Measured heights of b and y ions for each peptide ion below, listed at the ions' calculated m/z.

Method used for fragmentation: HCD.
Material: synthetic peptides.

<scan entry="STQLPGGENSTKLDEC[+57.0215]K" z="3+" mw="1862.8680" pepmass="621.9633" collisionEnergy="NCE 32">
<mz_array>717.830 317.146 307.143 669.304 774.372 189.087 430.230 436.186 551.213 640.793 664.297 147.113 792.392 893.440 980.472 1094.515 1337.600 1434.653 547.761</mz_array>
<intensity_array>100 17 15 11 10 6 6 6 5 5 5 3 3 3 3 3 3 2 1</intensity_array>
<assignment>"y13++" "b3" "y2" "y12++" "y14++" "b2" "b4" "y3" "y4" "y11++" "y5" "y1" "y6" "y7" "y8" "y9" "y12" "y13" "y9++"</assignment>
</scan>

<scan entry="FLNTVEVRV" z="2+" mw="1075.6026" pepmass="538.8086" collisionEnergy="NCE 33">
<mz_array>816.457 502.298 702.414 601.367 261.160 373.256 929.541 274.187 375.203 476.250</mz_array>
<intensity_array>100 28 28 26 20 17 10 6 5 2</intensity_array>
<assignment>"y7" "y4" "y6" "y5" "b2" "y3" "y8" "y2" "b3" "b4"</assignment>
</scan>

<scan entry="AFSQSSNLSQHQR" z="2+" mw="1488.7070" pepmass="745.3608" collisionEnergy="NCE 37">
<mz_array>1056.518 655.327 969.486 219.113 1271.609 440.236 882.454 768.411 303.178 568.295 175.119 1184.577</mz_array>
<intensity_array>100 73 65 56 34 29 28 27 26 23 21 21</intensity_array>
<assignment>"y9" "y5" "y8" "b2" "y11" "y3" "y7" "y6" "y2" "y4" "y1" "y10"</assignment>
</scan>

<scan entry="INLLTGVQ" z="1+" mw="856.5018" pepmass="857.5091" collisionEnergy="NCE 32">
<mz_array>228.134 341.218 147.076 404.214 612.372 246.145 555.350 711.440 517.298</mz_array>
<intensity_array>100 98 46 24 16 13 12 11 10</intensity_array>
<assignment>"b2" "b3" "y1" "y4" "b6" "y2" "b5" "b7" "y5"</assignment>
</scan>

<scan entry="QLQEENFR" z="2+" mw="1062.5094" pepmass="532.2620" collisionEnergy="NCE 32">
<mz_array>822.374 694.315 565.273 436.230 322.187 175.119 242.150 935.458 370.208 411.691</mz_array>
<intensity_array>100 83 43 31 15 14 14 12 3 1</intensity_array>
<assignment>"y6" "y5" "y4" "y3" "y2" "y1" "b2" "y7" "b3" "y6++"</assignment>
</scan>

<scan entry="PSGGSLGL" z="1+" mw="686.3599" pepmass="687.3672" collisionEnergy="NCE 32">
<mz_array>386.167 299.135 499.251 185.092 242.114 556.273 302.207 503.282 189.123 590.314 132.102</mz_array>
<intensity_array>100 95 57 33 29 22 20 12 11 10 5</intensity_array>
<assignment>"b5" "b4" "b6" "b2" "b3" "b7" "y3" "y6" "y2" "y7" "y1"</assignment>
</scan>

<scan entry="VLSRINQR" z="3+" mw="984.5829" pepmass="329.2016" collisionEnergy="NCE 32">
<mz_array>443.764 387.222 175.119 530.305 417.220 303.178 343.706</mz_array>
<intensity_array>100 82 71 46 26 6 5</intensity_array>
<assignment>"y7++" "y6++" "y1" "y4" "y3" "y2" "y5++"</assignment>
</scan>

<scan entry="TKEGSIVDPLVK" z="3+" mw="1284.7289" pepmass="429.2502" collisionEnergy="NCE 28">
<mz_array>456.318 571.345 670.413 616.330 503.246 246.181 228.663 147.113 230.150 359.265 286.176 335.710 359.193 252.127 308.669 415.716 416.214 570.319 592.848 715.398 783.497 830.425</mz_array>
<intensity_array>100 50 46 43 25 15 13 6 6 6 4 4 4 2 2 2 2 2 2 2 2 2</intensity_array>
<assignment>"y4" "y5" "y6" "b6" "b5" "y2" "y4++" "y1" "b2" "y3" "y5++" "y6++" "b3" "b5++" "b6++" "b8++" "b4" "b11++" "y11++" "b7" "y7" "b8"</assignment>
</scan>

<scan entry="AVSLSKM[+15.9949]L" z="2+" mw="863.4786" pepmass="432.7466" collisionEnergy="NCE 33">
<mz_array>494.264 694.380 171.113 279.137 407.232 258.145 607.348 132.102 793.449 371.229</mz_array>
<intensity_array>100 100 99 72 43 25 21 5 5 3</intensity_array>
<assignment>"y4" "y6" "b2" "y2" "y3" "b3" "y5" "y1" "y7" "b4"</assignment>
</scan>

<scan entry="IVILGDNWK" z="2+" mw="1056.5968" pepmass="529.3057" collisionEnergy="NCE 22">
<mz_array>213.160 845.452 619.283 326.244 732.367 423.229 439.328 944.520 562.262 447.235 472.764</mz_array>
<intensity_array>100 80 46 40 35 29 10 5 3 2 2</intensity_array>
<assignment>"b2" "y7" "y5" "b3" "y6" "y7++" "b4" "y8" "y4" "y3" "y8++"</assignment>
</scan>

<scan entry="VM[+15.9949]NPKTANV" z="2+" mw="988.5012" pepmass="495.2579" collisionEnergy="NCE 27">
<mz_array>743.405 247.111 629.362 872.429 361.154 758.387 232.129 118.086 445.724 436.718 890.440 532.309 379.697 687.349 404.214 303.166 586.302</mz_array>
<intensity_array>100 80 61 29 28 24 22 19 18 16 15 13 4 4 3 2 2</intensity_array>
<assignment>"y7" "b2" "y6" "b8" "b3" "b7" "y2" "y1" "y8++" "b8++" "y8" "y5" "b7++" "b6" "y4" "y3" "b5"</assignment>
</scan>

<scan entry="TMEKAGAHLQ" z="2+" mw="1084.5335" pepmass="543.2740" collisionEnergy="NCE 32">
<mz_array>853.453 147.076 596.315 233.095 413.697 724.410 826.388 260.160 525.278 492.750 397.219 939.472 427.230 362.709 689.329 362.138 561.270 470.239 984.493 468.257 490.233</mz_array>
<intensity_array>100 90 88 75 74 67 65 53 41 35 31 25 21 20 20 16 13 12 8 7 6</intensity_array>
<assignment>"y8" "y1" "y6" "b2" "b8++" "y7" "b8" "y2" "y5" "y9++" "y3" "b9" "y8++" "y7++" "b7" "b3" "b5" "b9++" "y9" "y4" "b4"</assignment>
</scan>